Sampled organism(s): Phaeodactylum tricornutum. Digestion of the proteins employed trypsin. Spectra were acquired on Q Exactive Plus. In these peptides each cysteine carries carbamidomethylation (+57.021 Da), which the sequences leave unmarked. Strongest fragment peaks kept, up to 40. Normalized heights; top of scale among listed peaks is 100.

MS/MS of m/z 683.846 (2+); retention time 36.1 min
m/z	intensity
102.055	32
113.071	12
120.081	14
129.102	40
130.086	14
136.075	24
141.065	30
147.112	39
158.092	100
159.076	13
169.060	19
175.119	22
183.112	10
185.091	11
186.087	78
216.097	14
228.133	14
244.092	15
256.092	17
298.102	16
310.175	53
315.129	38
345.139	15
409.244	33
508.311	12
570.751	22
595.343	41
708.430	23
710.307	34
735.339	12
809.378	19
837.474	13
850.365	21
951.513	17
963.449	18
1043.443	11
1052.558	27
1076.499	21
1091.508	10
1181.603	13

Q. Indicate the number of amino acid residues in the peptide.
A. 12 amino acid residues.

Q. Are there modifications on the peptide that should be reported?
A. Negative.

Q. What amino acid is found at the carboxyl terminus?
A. K (lysine).

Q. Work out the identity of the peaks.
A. 147.112: y(1)+, 310.175: y(2)+, 409.244: y(3)+, 508.311: y(4)+, 595.343: y(5)+, 708.430: y(6)+, 837.474: y(7)+, 951.513: y(8)+, 1052.558: y(9)+, 1181.603: y(10)+, 186.087: b(2)+, 315.129: b(3)+, 129.102: y(1)-H2O+, 130.086: y(1)-NH3+, 169.060: b(2)-NH3+, 298.102: b(3)-NH3+, 158.092: a(2)+, 216.097: internal TN, 244.092: internal NE, 345.139: internal ETN, 102.055: imm E, 136.075: imm Y

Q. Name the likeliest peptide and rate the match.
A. NAETNEISVVYK
Confidence: near certain
Lower-ranked matches: none close

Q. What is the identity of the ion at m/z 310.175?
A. It is y(2)+ at m/z 310.175: the last 2 residues (YK), charge 1+.

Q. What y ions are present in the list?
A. y1, y2, y3, y4, y5, y6, y7, y8, y9 and y10.

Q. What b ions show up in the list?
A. b2 and b3.

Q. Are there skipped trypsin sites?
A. It has none.